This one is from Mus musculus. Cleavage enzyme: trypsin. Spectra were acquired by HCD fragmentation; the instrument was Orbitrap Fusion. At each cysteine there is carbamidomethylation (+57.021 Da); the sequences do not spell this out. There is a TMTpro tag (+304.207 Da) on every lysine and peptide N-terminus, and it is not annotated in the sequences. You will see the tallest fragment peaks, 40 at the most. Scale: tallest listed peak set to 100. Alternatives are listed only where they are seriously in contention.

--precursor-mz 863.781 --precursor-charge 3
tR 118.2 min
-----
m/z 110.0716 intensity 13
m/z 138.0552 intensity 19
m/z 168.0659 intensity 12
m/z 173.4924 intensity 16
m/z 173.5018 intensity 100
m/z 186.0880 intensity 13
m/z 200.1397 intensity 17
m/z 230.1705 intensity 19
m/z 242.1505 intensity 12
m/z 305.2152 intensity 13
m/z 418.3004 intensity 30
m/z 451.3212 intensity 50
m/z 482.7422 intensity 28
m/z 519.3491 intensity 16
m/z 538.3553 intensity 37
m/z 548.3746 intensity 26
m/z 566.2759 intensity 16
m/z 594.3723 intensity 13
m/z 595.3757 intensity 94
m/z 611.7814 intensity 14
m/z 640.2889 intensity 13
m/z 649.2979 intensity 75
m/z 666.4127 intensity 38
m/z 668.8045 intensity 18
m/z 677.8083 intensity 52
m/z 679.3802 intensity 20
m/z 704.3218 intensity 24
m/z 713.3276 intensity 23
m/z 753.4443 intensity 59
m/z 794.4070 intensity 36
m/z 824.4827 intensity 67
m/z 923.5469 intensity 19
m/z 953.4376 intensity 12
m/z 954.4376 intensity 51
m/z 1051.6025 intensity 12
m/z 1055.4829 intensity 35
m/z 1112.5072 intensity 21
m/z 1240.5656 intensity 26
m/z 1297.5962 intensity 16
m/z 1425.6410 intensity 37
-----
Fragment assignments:
int. GQ 186.0880
int. IQ 242.1505
tag ion 305.2152
b1 418.3004
y1 451.3212
b2 519.3491
y2 538.3553
y3 595.3757
y4 666.4127
b3 679.3802
y5 753.4443
b4 794.4070
y6 824.4827
y7 923.5469
b5 954.4376
y8 1051.6025
b6 1055.4829
b7 1112.5072
b8 1240.5656
b9 1297.5962
b11 1425.6410
Match: LTCDCTGQGGAIQVASAGSK
Match confidence: secure, 99%
Modifications: only the fixed ones
Elemental formula: C94[13C]14H183N27[15N]4O37S2
Bonds covered: 18 of 19
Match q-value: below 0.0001
Protein match: Tumor necrosis factor receptor type 1-associated DEATH domain protein (Tradd, Q3U0V2)
Location: 162-181
Measured neutral mass: 2588.321 Da